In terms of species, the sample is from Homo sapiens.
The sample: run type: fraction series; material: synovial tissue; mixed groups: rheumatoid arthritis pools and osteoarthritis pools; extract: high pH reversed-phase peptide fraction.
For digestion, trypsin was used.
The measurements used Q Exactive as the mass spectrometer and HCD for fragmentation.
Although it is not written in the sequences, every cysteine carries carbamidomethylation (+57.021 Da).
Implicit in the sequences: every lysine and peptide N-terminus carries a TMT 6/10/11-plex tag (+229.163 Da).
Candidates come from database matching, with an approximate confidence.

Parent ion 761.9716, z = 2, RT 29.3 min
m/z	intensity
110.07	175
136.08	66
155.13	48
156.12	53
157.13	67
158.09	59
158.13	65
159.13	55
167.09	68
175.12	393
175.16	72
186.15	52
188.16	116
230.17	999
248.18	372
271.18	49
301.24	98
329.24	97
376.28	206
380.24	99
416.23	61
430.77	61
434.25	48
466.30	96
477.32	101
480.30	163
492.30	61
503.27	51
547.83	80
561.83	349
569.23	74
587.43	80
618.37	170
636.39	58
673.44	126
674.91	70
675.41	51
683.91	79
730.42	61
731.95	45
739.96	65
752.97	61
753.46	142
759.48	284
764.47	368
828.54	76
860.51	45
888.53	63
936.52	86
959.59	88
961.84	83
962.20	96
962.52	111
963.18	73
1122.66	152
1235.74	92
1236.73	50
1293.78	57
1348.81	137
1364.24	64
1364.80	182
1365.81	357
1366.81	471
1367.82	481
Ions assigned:
mz,ion
136.08,imm(Y)
158.09,y(1)-NH3
175.12,y(1)
230.17,tag ion
271.18,y(2)-NH3
430.77,b(4)^2
480.30,b(5)^2
561.83,b(6)^2
587.43,b(1)
618.37,b(7)^2
674.91,b(8)^2
752.97,parent-H2O^2
753.46,parent-NH3^2
759.48,b(3)
764.47,y(6)
936.52,y(8)
959.59,b(5)
1122.66,b(6)
1235.74,b(7)
Call: KGDTVYILR
Confidence: 99%
Runners-up: n/a
Modified residues: only the fixed ones
Error: +0.1 ppm
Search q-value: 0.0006
Species: Homo sapiens
Neutral mass: 1521.929 Da
Residues whose order the peaks leave open: G2-D3